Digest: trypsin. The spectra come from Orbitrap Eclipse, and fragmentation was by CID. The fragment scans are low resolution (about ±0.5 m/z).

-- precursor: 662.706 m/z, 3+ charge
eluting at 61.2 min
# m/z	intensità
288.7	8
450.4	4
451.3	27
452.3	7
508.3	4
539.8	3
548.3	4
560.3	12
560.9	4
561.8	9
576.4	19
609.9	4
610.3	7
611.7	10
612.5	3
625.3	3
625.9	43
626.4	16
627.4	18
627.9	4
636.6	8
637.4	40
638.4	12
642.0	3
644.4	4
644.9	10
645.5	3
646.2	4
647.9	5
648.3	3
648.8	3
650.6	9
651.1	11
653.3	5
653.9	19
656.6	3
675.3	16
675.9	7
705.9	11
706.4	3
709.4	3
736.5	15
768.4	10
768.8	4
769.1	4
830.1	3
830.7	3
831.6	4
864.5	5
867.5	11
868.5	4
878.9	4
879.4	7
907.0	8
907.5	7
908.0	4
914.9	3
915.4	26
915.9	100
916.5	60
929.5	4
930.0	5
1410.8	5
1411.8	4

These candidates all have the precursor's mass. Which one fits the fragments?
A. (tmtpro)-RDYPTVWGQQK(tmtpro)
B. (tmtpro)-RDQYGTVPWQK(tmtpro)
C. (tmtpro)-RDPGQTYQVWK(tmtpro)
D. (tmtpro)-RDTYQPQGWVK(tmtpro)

The peptide is (tmtpro)-RDPGQTYQVWK(tmtpro) (C).

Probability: 0.98
Matched peaks: 451.3 y(1)+; 637.4 y(2)+; 736.5 y(3)+; 864.5 y(4)+; 1410.8 y(9)+; 705.9 y(9)++; 576.4 b(2)+; 288.7 b(2)++; 561.8 b(7)++; 625.9 b(8)++; 675.3 b(9)++; 768.4 b(10)++; 548.3 a(2)+; 452.3 y(1)+ isotope; 638.4 y(2)+ isotope; 1411.8 y(9)+ isotope